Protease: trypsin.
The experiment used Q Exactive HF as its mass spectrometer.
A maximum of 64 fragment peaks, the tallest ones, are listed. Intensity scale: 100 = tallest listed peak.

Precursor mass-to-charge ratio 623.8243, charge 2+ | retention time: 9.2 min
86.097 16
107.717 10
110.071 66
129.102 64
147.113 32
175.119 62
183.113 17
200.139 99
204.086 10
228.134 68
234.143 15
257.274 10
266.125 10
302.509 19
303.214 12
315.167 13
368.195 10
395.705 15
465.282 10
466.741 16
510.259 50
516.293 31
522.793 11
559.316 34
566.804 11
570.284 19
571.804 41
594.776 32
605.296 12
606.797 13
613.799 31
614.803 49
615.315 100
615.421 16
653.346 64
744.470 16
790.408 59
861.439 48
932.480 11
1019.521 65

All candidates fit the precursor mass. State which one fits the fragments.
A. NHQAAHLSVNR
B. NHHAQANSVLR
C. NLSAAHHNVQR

Choice C, NLSAAHHNVQR. b and y ion matches: 2 for A, 2 for B and 13 for C.

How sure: 99%
Ion assignments: L/I immonium = 86.097, H immonium = 110.071, y1 = 175.119, a2 = 200.139, b2 = 228.134, b3 = 315.167, b4-H2O = 368.195, y6 2+ = 395.705, y8 2+ = 466.741, y9 2+ = 510.259, y4 = 516.293, y10 2+ = 566.804, parent-NH3 2+ = 615.315, y5 = 653.346, y6 = 790.408, y7 = 861.439, y8 = 932.480, y9 = 1019.521